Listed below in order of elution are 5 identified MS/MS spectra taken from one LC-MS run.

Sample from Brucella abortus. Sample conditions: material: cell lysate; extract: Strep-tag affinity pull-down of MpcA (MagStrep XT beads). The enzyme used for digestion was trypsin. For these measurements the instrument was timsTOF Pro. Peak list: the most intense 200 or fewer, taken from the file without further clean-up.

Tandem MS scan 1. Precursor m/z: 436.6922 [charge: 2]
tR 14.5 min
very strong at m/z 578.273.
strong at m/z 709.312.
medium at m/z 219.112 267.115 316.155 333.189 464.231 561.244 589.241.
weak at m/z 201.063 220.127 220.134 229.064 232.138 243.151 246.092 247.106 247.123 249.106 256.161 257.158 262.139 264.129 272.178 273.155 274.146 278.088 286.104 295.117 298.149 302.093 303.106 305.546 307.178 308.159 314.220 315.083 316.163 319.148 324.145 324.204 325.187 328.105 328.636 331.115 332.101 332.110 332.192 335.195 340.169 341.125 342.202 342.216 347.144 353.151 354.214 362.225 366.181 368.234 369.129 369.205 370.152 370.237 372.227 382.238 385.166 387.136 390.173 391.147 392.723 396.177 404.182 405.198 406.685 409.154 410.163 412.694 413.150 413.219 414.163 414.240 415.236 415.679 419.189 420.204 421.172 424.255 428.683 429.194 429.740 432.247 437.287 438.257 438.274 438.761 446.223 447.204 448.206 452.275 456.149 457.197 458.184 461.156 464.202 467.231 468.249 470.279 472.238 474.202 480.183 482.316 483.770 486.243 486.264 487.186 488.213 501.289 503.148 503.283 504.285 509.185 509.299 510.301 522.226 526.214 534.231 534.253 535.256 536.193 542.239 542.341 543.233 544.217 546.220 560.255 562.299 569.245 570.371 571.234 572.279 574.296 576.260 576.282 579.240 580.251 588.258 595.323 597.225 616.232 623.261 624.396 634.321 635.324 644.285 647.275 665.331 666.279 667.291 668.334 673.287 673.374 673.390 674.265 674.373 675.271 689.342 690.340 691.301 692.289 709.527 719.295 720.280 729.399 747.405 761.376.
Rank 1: YMNMTGR [near certain]
Elemental formula: C35H57N11O11S2
Cleavages seen: 5 of 6
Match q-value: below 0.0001
Protein's organism: Brucella abortus
Measured neutral mass: 871.370 Da
Fragment assignments: 232.138 -> y2 | 246.092 -> internal-MN | 267.115 -> a2 | 316.163 -> y3-NH3 | 333.189 -> y3 | 391.147 -> b3-H2O | 409.154 -> b3 | 446.223 -> y4-H2O | 447.204 -> y4-NH3 | 464.231 -> y4 | 561.244 -> y5-NH3 | 578.273 -> y5 | 691.301 -> y6-H2O | 692.289 -> y6-NH3 | 709.312 -> y6
Probable co-eluting peptide: NKVPALQANPQK, 3+, precursor 436.59. Ions: 342.216 -> b3 | 372.227 -> y3 | 486.264 -> y4 | 510.301 -> b5

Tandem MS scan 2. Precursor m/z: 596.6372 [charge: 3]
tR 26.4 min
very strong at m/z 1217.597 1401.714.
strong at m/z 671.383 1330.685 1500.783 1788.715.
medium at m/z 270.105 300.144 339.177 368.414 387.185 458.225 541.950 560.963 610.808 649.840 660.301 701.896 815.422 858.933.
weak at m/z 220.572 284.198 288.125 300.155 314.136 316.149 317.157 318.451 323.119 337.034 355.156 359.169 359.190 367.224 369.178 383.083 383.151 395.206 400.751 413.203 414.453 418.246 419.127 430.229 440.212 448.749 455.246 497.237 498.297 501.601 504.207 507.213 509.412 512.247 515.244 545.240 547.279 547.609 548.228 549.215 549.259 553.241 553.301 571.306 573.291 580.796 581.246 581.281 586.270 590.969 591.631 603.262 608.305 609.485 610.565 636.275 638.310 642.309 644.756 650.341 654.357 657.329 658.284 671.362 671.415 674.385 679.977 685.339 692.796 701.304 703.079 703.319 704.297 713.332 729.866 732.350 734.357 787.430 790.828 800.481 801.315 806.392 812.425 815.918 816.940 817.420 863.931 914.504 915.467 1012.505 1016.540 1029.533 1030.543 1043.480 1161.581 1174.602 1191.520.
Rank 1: ASEVAIGMDDKPSQALR [near certain]
Elemental formula: C74H126N22O27S
Cleavages seen: 10 of 16
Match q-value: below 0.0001
Protein's organism: Brucella abortus
Measured neutral mass: 1786.890 Da
Fragment assignments: 270.105 -> b3-H2O | 284.198 -> internal-VAI | 300.155 -> internal-EVA | 316.149 -> internal-SEV | 359.190 -> a4 | 369.178 -> b4-H2O | 387.185 -> b4 | 430.229 -> a5 | 440.212 -> b5-H2O | 448.749 -> y8-H2O^2+ | 458.225 -> b5 | 553.301 -> b6-H2O | 571.306 -> b6 | 580.796 -> y10^2+ | 590.969 -> parent-NH3^3+ | 642.309 -> b13-H2O^2+ | 654.357 -> y6-NH3 | 657.329 -> y12-NH3^2+ | 671.383 -> y6 | 815.422 -> y15^2+ | 815.918 -> y15^2+ isotope | 858.933 -> y16^2+ | 914.504 -> y8 | 1012.505 -> y9-NH3 | 1029.533 -> y9 | 1030.543 -> y9 isotope | 1217.597 -> y11 | 1330.685 -> y12 | 1401.714 -> y13 | 1500.783 -> y14

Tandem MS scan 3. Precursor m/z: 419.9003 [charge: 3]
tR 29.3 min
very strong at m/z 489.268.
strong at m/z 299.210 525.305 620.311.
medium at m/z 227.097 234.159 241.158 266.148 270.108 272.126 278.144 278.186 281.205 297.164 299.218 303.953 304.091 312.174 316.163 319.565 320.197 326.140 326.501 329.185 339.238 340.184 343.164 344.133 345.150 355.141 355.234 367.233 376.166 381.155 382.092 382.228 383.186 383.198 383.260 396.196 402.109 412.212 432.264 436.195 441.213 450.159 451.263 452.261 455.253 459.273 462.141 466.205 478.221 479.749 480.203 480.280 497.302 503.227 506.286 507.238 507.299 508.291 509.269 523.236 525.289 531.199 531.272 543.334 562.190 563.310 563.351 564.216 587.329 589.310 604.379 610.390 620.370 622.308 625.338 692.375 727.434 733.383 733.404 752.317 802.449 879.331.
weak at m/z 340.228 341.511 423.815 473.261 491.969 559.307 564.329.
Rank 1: GKIPELMGDVAK [very likely]
Elemental formula: C55H96N14O17S
Cleavages seen: 4 of 11
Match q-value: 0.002
Protein's organism: Brucella abortus
Measured neutral mass: 1256.679 Da
Fragment assignments: 272.126 -> internal-GDV | 299.210 -> b3 | 339.238 -> internal-KIP | 343.164 -> internal-GDVA | 489.268 -> y5 | 507.299 -> b5-H2O | 525.305 -> b5 | 620.311 -> y6 | 620.370 -> b6-H2O | 733.404 -> y7

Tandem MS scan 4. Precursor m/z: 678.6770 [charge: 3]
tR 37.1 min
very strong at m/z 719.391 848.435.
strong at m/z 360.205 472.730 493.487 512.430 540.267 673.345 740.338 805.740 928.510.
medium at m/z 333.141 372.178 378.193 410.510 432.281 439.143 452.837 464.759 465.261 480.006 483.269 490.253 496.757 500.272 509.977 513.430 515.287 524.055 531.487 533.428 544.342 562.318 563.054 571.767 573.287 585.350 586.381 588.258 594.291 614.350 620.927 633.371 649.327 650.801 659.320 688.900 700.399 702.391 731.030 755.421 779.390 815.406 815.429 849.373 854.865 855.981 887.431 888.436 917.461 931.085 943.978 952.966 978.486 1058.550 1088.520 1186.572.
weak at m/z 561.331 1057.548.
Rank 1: IEKELSDLEEESAELTAK [near certain]
Elemental formula: C86H144N20O36
Cleavages seen: 9 of 17
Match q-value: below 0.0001
Protein's organism: Brucella abortus
Measured neutral mass: 2033.009 Da
Fragment assignments: 360.205 -> y7^2+ | 372.178 -> internal-LEE | 432.281 -> y4 | 464.759 -> b8^2+ | 465.261 -> b8^2+ isotope | 500.272 -> b4 | 561.331 -> y5 | 614.350 -> y6-H2O | 659.320 -> y12-NH3^2+ | 700.399 -> b6 | 719.391 -> y7 | 815.406 -> b7 | 848.435 -> y8 | 887.431 -> y16-H2O^2+ | 928.510 -> b8 | 1057.548 -> b9 | 1088.520 -> y10-H2O | 1186.572 -> b10

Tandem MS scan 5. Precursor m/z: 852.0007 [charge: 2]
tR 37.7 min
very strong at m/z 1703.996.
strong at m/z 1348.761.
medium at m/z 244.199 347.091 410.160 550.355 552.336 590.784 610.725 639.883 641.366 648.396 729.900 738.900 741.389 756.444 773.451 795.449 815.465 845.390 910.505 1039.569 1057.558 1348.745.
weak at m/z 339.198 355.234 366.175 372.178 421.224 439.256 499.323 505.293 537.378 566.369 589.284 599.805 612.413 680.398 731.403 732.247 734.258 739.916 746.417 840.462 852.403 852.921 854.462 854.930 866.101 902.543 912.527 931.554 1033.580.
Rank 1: ILQPLVEHGLVETVR [very likely]
Elemental formula: C77H131N21O22
Cleavages seen: 6 of 14
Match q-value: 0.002
Protein's organism: Brucella abortus
Measured neutral mass: 1701.987 Da
Fragment assignments: 355.234 -> b3 | 366.175 -> internal-VEH | 439.256 -> internal-PLVE | 729.900 -> y13-H2O^2+ | 738.900 -> y13^2+ | 773.451 -> y7 | 795.449 -> y14^2+ | 910.505 -> y8 | 912.527 -> b8-H2O | 1039.569 -> y9 | 1348.761 -> y12